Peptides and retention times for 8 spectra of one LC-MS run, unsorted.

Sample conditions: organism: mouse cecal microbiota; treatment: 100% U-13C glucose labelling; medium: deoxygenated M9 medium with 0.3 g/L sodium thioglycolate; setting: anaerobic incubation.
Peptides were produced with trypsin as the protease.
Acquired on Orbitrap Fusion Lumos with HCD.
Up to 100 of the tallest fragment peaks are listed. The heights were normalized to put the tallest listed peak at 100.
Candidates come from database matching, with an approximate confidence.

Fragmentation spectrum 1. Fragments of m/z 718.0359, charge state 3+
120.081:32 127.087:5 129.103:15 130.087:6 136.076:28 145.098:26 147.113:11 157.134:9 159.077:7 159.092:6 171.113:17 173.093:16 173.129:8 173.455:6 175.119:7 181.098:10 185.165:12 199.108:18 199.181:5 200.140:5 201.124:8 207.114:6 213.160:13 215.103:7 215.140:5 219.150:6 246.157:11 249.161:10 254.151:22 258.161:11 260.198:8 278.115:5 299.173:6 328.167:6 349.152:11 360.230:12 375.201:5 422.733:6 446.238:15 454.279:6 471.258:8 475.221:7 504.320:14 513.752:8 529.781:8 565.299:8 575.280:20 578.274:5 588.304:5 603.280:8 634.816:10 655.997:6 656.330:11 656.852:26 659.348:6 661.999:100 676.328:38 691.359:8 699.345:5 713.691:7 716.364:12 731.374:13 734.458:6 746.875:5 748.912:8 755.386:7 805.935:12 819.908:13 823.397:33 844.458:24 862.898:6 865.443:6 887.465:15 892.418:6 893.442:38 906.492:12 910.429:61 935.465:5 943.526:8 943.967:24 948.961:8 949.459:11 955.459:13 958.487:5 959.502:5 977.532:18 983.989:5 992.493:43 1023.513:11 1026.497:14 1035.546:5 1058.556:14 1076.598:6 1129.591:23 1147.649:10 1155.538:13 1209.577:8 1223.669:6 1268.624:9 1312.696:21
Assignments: 175.119 = y_1, 246.157 = y_2, 375.201 = y_3, 446.238 = y_4, 575.280 = y_5, 676.328 = y_6, 823.397 = y_7, 910.429 = y_8, 1023.513 = y_9, 1209.577 = y_11, 471.258 = b_4, 731.374 = b_6, 844.458 = b_7, 422.733 = b_7²⁺, 943.526 = b_8, 1058.556 = b_9, 529.781 = b_9²⁺, 1129.591 = b_10, 565.299 = b_10²⁺, 892.418 = y_8-H2O, 588.304 = PYLVD internal, 120.081 = F immonium, 136.076 = Y immonium
Best match: KVNEPYLVDALSFTEAEAR
Confidence: 99%
Retention time: 70.7 min

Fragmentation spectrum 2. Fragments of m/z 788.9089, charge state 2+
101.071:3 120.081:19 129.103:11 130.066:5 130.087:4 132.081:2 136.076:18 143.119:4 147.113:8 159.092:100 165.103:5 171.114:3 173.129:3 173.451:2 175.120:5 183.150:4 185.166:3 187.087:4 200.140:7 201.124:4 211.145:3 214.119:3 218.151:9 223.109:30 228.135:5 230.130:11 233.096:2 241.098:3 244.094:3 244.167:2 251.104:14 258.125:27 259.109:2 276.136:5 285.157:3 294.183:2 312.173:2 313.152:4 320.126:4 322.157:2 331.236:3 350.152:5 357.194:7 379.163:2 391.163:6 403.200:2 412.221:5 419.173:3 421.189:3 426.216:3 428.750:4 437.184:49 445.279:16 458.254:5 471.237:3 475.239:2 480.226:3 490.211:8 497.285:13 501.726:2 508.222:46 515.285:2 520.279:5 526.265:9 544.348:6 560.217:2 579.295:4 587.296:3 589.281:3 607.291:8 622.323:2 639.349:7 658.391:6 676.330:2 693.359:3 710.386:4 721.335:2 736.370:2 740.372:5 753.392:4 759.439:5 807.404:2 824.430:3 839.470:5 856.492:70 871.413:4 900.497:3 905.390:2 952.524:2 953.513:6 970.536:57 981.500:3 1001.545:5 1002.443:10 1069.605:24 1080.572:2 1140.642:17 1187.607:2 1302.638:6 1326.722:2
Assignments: 147.113 = y_1, 218.151 = y_2, 331.236 = y_3, 445.279 = y_4, 544.348 = y_5, 658.391 = y_6, 759.439 = y_7, 856.492 = y_8, 428.750 = y_8²⁺, 970.536 = y_9, 1069.605 = y_10, 1140.642 = y_11, 1326.722 = y_12, 251.104 = b_2, 437.184 = b_3, 508.222 = b_4, 607.291 = b_5, 721.335 = b_6, 129.103 = y_1-H2O, 130.087 = y_1-NH3, 200.140 = y_2-H2O, 201.124 = y_2-NH3, 839.470 = y_8-NH3, 952.524 = y_9-H2O, 953.513 = y_9-NH3, 233.096 = b_2-H2O, 419.173 = b_3-H2O, 490.211 = b_4-H2O, 589.281 = b_5-H2O, 223.109 = a_2, 480.226 = a_4, 579.295 = a_5, 143.119 = AV-CO internal, 171.114 = AV internal, 214.119 = VN internal, 228.135 = NL internal, 230.130 = WA-CO internal, 258.125 = WA internal, 285.157 = AVN internal, 313.152 = NPT internal, 322.157 = YW-CO internal, 350.152 = YW internal, 357.194 = WAV internal, 412.221 = VNPT internal, 421.189 = YWA internal, 471.237 = WAVN internal, 526.265 = PTNVN internal, 639.349 = PTNVNL internal, 136.076 = Y immonium, 159.092 = W immonium
Best match: SYWAVNPTNVNLAK
Confidence: 99%
Retention time: 50.8 min

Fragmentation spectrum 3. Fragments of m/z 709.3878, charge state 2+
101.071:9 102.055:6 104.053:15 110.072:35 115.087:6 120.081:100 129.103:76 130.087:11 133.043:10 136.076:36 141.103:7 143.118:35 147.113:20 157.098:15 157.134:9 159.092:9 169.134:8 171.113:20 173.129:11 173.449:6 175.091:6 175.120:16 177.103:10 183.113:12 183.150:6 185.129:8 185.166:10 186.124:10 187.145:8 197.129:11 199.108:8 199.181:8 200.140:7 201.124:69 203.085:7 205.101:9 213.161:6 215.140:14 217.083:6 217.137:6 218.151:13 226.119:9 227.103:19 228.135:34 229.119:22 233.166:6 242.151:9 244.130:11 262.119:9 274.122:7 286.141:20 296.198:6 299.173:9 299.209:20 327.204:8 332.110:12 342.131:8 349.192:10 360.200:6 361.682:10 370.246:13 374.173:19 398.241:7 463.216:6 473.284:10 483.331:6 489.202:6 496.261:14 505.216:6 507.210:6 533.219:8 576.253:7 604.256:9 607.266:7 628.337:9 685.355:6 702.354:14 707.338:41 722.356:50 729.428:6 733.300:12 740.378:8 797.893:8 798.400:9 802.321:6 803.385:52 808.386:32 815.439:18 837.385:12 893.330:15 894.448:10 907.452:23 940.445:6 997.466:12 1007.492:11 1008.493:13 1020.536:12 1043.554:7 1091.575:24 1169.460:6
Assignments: 147.113 = y_1, 463.216 = y_4, 707.338 = y_6, 808.386 = y_7, 907.452 = y_8, 1020.536 = y_9, 1091.575 = y_10, 171.113 = b_2, 228.135 = b_3, 327.204 = b_4, 398.241 = b_5, 129.103 = y_1-H2O, 130.087 = y_1-NH3, 244.130 = y_2-H2O, 143.118 = a_2, 200.140 = a_3, 299.209 = a_4, 370.246 = a_5, 120.081 = F immonium
Best match: GLGVALVTPFNSDK
Confidence: 99%
Retention time: 59.6 min

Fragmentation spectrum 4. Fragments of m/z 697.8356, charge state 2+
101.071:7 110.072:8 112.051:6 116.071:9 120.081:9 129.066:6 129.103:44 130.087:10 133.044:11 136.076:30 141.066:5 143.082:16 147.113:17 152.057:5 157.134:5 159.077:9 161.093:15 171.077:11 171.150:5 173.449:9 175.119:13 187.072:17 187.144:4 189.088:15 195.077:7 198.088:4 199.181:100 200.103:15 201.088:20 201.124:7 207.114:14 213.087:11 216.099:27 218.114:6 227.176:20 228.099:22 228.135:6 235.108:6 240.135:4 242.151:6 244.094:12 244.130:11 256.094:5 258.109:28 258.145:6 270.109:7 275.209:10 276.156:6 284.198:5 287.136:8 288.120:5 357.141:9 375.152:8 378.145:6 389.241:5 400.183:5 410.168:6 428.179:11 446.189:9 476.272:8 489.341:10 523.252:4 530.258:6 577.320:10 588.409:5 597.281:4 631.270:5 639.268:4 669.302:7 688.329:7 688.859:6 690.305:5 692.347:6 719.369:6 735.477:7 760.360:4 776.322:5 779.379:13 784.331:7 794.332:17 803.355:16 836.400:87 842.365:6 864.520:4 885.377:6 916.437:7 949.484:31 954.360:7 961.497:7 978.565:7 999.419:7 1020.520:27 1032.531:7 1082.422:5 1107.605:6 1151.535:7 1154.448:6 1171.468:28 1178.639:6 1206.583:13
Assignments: 147.113 = y_1, 276.156 = y_2, 389.241 = y_3, 476.272 = y_4, 577.320 = y_5, 692.347 = y_6, 779.379 = y_7, 836.400 = y_8, 949.484 = y_9, 1020.520 = y_10, 1206.583 = y_12, 189.088 = b_2, 375.152 = b_4, 446.189 = b_5, 129.103 = y_1-H2O, 130.087 = y_1-NH3, 258.145 = y_2-H2O, 171.077 = b_2-H2O, 228.099 = b_3-H2O, 357.141 = b_4-H2O, 428.179 = b_5-H2O, 161.093 = a_2, 218.114 = a_3, 242.151 = ALG internal, 258.109 = GEA internal, 270.109 = TGE-H2O internal, 288.120 = TGE internal
Best match: STGEALGSDTSLEK
Confidence: 99%
Looks chimeric with: TNAENEFVTIKK [z=2] - 216.099 = b_2, 275.209 = y_2, 287.136 = b_3, 489.341 = y_4, 588.409 = y_5, 735.477 = y_6, 864.520 = y_7, 978.565 = y_8, 1107.605 = y_9, 1178.639 = y_10
Retention time: 18.3 min

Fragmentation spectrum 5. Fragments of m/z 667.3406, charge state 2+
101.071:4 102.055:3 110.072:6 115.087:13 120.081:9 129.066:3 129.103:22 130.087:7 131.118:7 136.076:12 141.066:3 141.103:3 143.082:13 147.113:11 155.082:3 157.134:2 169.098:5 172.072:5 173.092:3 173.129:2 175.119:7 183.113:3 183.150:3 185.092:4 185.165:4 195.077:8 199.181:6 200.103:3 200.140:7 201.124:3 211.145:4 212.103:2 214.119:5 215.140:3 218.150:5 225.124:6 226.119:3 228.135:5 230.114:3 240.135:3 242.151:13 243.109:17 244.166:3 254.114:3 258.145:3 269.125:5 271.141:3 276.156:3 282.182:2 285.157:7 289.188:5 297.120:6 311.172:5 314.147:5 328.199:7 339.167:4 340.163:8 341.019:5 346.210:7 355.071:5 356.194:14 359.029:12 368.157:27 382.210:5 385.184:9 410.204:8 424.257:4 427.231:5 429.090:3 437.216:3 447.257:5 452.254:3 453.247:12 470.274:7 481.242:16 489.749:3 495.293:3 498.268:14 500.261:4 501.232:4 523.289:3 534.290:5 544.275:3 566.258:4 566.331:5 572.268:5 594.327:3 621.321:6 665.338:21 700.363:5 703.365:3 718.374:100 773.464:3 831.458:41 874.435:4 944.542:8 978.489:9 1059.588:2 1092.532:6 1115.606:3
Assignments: 147.113 = y_1, 218.150 = y_2, 289.188 = y_3, 978.489 = y_9, 489.749 = y_9²⁺, 1092.532 = y_10, 242.151 = b_2, 356.194 = b_3, 453.247 = b_4, 129.103 = y_1-H2O, 130.087 = y_1-NH3, 200.140 = y_2-H2O, 201.124 = y_2-NH3, 534.290 = y_5-NH3, 225.124 = b_2-NH3, 339.167 = b_3-NH3, 328.199 = a_3, 101.071 = Q immonium, 136.076 = Y immonium
Best match: LQNPTNDYVAAK
Confidence: 99%
Retention time: 19.1 min

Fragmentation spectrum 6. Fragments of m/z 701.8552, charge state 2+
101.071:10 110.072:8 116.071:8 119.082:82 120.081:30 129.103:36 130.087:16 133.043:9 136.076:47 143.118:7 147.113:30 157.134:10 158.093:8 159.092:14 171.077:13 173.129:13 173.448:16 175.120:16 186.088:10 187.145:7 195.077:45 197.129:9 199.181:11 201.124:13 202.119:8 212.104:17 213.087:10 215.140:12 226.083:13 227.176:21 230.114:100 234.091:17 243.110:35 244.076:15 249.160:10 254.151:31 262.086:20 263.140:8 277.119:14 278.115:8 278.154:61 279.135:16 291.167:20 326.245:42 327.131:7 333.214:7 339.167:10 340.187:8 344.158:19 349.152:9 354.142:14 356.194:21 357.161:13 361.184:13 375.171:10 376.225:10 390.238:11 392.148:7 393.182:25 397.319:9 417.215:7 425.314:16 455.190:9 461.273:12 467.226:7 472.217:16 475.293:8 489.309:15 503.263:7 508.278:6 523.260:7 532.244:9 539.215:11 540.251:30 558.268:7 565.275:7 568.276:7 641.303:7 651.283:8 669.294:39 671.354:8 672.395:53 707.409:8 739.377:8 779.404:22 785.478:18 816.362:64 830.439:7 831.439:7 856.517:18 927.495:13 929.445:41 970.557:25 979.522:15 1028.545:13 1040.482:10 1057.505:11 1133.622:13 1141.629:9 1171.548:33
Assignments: 147.113 = y_1, 291.167 = y_3, 390.238 = y_4, 461.273 = y_5, 707.409 = y_7, 927.495 = y_9, 1028.545 = y_10, 1141.629 = y_11, 262.086 = b_2, 375.171 = b_3, 129.103 = y_1-H2O, 130.087 = y_1-NH3, 244.076 = b_2-H2O, 357.161 = b_3-H2O, 133.043 = a_1, 234.091 = a_2, 120.081 = F immonium, 136.076 = Y immonium
Best match: C[+57.0215]TLTGYFVAVSGK
Confidence: 99%
Looks chimeric with: TQNQLFEFDMK [z=2] - 230.114 = b_2, 278.154 = y_2, 344.158 = b_3, 393.182 = y_3, 472.217 = b_4, 540.251 = y_4, 669.294 = y_5, 816.362 = y_6, 929.445 = y_7, 1057.505 = y_8, 1171.548 = y_9
Retention time: 54.6 min

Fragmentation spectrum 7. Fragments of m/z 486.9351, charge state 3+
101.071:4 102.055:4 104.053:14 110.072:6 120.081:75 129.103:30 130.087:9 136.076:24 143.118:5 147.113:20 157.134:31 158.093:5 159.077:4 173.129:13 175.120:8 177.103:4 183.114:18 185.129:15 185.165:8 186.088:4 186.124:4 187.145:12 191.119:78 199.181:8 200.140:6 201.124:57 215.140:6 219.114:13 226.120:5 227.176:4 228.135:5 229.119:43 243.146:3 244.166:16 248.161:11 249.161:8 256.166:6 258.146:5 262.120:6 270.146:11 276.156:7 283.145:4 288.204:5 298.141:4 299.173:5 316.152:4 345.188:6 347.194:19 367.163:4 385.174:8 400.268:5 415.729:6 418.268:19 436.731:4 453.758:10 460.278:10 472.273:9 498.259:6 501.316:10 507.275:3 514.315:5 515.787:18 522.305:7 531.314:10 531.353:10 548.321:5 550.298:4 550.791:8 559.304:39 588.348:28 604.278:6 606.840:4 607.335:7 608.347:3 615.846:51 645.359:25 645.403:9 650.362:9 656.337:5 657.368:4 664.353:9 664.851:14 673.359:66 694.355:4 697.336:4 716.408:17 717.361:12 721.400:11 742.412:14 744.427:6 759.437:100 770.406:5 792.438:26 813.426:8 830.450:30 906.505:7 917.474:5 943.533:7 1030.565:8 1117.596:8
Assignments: 147.113 = y_1, 244.166 = y_2, 400.268 = y_3, 501.316 = y_4, 588.348 = y_5, 716.408 = y_6, 830.450 = y_7, 415.729 = y_7²⁺, 943.533 = y_8, 472.273 = y_8²⁺, 1030.565 = y_9, 515.787 = y_9²⁺, 1117.596 = y_10, 559.304 = y_10²⁺, 615.846 = y_11²⁺, 673.359 = y_12²⁺, 229.119 = b_2, 129.103 = y_1-H2O, 130.087 = y_1-NH3, 813.426 = y_7-NH3, 507.275 = y_9-NH3²⁺, 550.298 = y_10-H2O²⁺, 550.791 = y_10-NH3²⁺, 606.840 = y_11-H2O²⁺, 607.335 = y_11-NH3²⁺, 664.353 = y_12-H2O²⁺, 664.851 = y_12-NH3²⁺, 498.259 = b_5-H2O, 201.124 = a_2, 298.141 = DLS-H2O internal, 316.152 = DLS internal, 345.188 = STR internal, 101.071 = Q immonium
Best match: IDLSSLNQSTRPK
Confidence: 99%
Looks chimeric with: MNKTELVNAIAEK [z=3] - 276.156 = y_2, 347.194 = y_3, 460.278 = y_4, 531.314 = y_5, 604.278 = b_5, 645.359 = y_6, 717.361 = b_6, 744.427 = y_7
Retention time: 26.9 min

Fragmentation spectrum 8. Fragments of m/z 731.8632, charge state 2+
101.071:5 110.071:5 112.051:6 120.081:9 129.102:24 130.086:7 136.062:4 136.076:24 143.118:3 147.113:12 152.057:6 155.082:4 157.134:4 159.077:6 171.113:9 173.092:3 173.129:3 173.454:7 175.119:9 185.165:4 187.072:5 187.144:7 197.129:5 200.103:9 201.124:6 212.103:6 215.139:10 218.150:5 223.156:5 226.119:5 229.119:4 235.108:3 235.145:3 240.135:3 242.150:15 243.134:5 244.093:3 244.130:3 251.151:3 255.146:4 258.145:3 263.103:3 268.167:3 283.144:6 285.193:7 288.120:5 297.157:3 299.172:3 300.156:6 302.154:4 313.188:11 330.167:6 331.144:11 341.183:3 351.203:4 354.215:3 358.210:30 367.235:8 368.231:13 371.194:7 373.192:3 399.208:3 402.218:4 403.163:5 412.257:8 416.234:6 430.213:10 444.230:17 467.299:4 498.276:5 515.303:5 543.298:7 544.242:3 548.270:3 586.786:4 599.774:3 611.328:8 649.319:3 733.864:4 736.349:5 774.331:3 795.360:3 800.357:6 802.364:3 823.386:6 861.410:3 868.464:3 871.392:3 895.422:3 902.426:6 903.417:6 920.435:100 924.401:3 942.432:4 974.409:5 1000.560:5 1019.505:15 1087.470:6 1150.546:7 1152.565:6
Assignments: 147.113 = y_1, 548.270 = y_5, 649.319 = y_6, 736.349 = y_7, 823.386 = y_8, 920.435 = y_9, 1019.505 = y_10, 1150.546 = y_11, 171.113 = b_2, 242.150 = b_3, 313.188 = b_4, 444.230 = b_5, 543.298 = b_6, 129.102 = y_1-H2O, 130.086 = y_1-NH3, 258.145 = y_2-H2O, 902.426 = y_9-H2O, 903.417 = y_9-NH3, 143.118 = a_2, 285.193 = a_4, 416.234 = a_5, 515.303 = a_6, 200.103 = GAA internal, 302.154 = AMV internal, 331.144 = GAAM internal, 371.194 = VPSS internal, 373.192 = AAMV internal, 399.208 = AMVP internal, 544.242 = PSSTGN internal
Best match: IGAAMVPSSTGNTEK
Confidence: 99%
Retention time: 18.6 min